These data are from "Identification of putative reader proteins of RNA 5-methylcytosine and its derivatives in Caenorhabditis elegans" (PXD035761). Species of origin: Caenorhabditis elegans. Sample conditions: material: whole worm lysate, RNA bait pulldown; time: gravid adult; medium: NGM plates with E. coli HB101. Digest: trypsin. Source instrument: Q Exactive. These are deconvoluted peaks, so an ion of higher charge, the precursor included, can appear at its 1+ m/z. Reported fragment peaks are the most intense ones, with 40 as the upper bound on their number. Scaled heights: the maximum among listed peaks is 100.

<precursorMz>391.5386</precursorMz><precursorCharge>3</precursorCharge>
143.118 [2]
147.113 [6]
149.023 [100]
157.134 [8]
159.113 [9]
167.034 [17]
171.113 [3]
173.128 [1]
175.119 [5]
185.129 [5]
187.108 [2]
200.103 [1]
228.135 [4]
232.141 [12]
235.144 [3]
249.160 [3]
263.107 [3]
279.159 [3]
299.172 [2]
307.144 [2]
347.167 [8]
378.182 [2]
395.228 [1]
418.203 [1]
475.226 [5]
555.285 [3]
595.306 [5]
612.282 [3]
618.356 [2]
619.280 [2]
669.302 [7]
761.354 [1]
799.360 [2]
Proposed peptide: ALVQAAGSGAN[Deamidated]GR (confident)
Molecular formula: C47H81N17O18; Calculated monoisotopic mass: 1171.5945 Da; Mass error: -0.5 ppm; Explained intensity: 22%; Backbone bonds with an ion: 8 of 12; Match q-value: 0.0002; Source protein: Histone 24 (his-24, P10771); Residues: 96-108; Organism: Caenorhabditis elegans; Observed mass: 1171.594 Da
Annotated peaks: a2 = 157.134 | y1 = 175.119 | b2 = 185.129 | int. AAG = 200.103 | y2 = 232.141 | int. VQA = 299.172 | y3 = 347.167 | b4-NH3 = 395.228 | y4 = 418.203 | y5 = 475.226 | y7 = 619.280 | y9 = 761.354